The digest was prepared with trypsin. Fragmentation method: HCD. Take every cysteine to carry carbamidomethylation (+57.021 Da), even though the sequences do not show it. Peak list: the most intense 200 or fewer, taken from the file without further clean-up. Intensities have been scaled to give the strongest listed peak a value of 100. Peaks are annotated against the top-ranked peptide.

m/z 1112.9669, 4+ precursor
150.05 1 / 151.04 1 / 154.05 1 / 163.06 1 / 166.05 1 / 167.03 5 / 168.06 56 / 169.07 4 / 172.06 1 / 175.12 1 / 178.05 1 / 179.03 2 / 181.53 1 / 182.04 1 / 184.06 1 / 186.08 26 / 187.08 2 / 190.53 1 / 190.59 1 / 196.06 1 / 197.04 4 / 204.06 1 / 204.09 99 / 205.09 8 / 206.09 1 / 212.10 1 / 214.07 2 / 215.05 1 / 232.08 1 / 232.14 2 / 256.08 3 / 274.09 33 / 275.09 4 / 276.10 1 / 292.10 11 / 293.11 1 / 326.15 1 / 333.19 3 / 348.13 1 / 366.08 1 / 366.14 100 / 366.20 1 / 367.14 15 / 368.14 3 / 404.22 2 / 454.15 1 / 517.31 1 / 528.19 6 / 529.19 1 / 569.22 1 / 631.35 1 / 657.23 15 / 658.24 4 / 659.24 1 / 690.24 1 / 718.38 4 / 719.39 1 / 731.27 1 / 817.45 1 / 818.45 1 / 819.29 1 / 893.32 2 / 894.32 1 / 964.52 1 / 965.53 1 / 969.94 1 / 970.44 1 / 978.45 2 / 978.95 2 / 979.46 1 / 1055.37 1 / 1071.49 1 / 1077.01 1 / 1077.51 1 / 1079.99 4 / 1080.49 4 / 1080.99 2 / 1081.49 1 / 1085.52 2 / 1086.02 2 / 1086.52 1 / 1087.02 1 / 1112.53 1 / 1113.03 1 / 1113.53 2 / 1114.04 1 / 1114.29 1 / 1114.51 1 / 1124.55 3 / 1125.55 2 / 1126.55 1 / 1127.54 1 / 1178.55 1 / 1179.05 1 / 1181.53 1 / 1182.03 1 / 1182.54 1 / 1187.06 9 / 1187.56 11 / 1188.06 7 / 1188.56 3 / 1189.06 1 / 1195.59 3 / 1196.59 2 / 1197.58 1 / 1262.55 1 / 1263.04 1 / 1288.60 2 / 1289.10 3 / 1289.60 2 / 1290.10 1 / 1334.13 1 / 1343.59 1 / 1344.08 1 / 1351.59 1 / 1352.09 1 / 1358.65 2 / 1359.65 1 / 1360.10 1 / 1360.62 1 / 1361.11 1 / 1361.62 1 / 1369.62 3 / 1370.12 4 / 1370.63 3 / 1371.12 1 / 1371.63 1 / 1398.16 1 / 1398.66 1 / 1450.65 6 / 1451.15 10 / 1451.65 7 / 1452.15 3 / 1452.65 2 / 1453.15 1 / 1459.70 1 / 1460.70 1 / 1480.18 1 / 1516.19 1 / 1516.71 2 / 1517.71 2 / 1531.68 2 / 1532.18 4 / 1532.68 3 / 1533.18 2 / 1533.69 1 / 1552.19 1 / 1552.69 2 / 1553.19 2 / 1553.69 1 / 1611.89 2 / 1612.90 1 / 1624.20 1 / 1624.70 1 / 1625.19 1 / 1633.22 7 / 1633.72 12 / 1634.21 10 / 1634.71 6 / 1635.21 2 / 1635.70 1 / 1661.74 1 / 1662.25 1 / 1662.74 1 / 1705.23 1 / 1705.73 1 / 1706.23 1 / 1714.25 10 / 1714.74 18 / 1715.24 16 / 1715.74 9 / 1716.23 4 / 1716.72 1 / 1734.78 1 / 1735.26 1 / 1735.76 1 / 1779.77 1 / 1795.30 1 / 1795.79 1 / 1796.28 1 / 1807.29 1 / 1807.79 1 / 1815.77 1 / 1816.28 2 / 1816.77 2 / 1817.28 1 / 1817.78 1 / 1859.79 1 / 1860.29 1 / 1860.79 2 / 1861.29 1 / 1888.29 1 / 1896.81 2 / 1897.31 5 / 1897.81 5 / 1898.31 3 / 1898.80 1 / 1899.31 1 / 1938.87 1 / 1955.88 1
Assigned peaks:
HexHexNAc oxonium: 366.14
HexNAc oxonium: 204.09
HexNAc-2H2O oxonium: 168.06
NeuAc-H2O oxonium: 274.09
HexNAc-H2O oxonium: 186.08
HexHexNAcNeuAc oxonium: 657.23
HexHexNAc oxonium isotope: 367.14
NeuAc oxonium: 292.10
Y1(2+) isotope: 1187.56
Y4(2+) isotope: 1451.15
Y1(2+): 1187.06
HexNAc oxonium isotope: 205.09
Y4(2+) 2nd isotope: 1451.65
Y1(2+) 2nd isotope: 1188.06
Y4(2+): 1450.65
Hex2HexNAc oxonium: 528.19
HexNAc-2H2O oxonium isotope: 169.07
HexHexNAcNeuAc oxonium isotope: 658.24
y7: 718.38
Y3(2+) isotope: 1370.12
Y5(2+) isotope: 1532.18
NeuAc-H2O oxonium isotope: 275.09
Y5(2+) 2nd isotope: 1532.68
Y4(2+) 3rd isotope: 1452.15
Y3(2+) 2nd isotope: 1370.63
Y1(2+) 3rd isotope: 1188.56
Y3(2+): 1369.62
y11: 1195.59
Y2(2+) isotope: 1289.10
y10: 1124.55
y3: 333.19
HexHexNAc oxonium 2nd isotope: 368.14
Y5(2+): 1531.68
y12: 1358.65
y14: 1516.71
y4: 404.22
y18(2+): 978.45
y2: 232.14
y18(2+) isotope: 978.95
HexNAc-H2O oxonium isotope: 187.08
Y0(2+) isotope: 1086.02
y11 isotope: 1196.59
Y5(2+) 3rd isotope: 1533.18
Y2(2+): 1288.60
Y2(2+) 2nd isotope: 1289.60
Y0(2+): 1085.52
y14 isotope: 1517.71
y10 isotope: 1125.55
y9: 964.52
Y3(2+) 3rd isotope: 1371.12
y8: 817.45
y12 isotope: 1359.65
y7 isotope: 719.39
Y0(2+) 2nd isotope: 1086.52
y1: 175.12
Hex2HexNAc oxonium isotope: 529.19
y18(2+) 2nd isotope: 979.46
NeuAc oxonium isotope: 293.11
y18-NH3(2+): 969.94
internal PN: 212.10
HexNAc oxonium 2nd isotope: 206.09
y11 2nd isotope: 1197.58
y18-NH3(2+) isotope: 970.44
HexHexNAcNeuAc oxonium 2nd isotope: 659.24
y9 isotope: 965.53
y8 isotope: 818.45
Y2(2+) 3rd isotope: 1290.10
Y0(2+) 3rd isotope: 1087.02
y10 2nd isotope: 1126.55
NeuAc-H2O oxonium 2nd isotope: 276.10
internal PNN: 326.15
Shortlist:
1. ITPNNN[+2278.8092]GTYACFVSNLATGR, probability 90%
Formula: C179H286N34O94S | Explained intensity: 70% | Bond coverage: 12 of 19 | Order taken from the database: I1-T2, P3-N6, G7-T8, S14-L16